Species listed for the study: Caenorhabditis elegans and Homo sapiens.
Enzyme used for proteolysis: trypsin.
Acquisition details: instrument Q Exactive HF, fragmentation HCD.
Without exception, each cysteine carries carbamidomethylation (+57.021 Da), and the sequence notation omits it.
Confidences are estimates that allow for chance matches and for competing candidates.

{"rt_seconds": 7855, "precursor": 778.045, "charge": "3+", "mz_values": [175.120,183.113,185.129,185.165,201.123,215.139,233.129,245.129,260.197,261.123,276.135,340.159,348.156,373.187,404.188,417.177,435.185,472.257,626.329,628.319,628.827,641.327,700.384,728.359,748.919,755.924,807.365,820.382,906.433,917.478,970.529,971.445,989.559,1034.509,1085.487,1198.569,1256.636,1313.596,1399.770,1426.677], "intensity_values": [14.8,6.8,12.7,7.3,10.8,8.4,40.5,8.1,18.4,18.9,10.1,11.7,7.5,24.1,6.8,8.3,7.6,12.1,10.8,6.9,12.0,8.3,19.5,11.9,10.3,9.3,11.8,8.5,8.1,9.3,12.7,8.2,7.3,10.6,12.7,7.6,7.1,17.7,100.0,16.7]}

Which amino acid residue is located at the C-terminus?
That is lysine (K).

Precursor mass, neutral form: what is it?
The m/z less the proton mass (1.00728), all multiplied by 3, is 2331.113 Da.

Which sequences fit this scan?
  PYSSPFQVIDLNNESHEDLK (99%)

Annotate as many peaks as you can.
{"a2": 233.129, "y2": 260.197, "b2": 261.123, "b3": 348.156, "int(PFQ)": 373.187, "b4-18": 417.177, "b4": 435.185, "int(PFQV)": 472.257, "y5": 641.327, "y6": 728.359, "b7": 807.365, "b8": 906.433, "y8": 971.445, "y9": 1085.487, "y10": 1198.569, "y11": 1313.596, "y12": 1426.677}

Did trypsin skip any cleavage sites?
No missed sites.

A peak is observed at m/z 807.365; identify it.
m/z 807.365 = b7; the first 7 residues (PYSSPFQ), charge 1+.

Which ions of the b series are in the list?
b2, b3, b4, b7 and b8.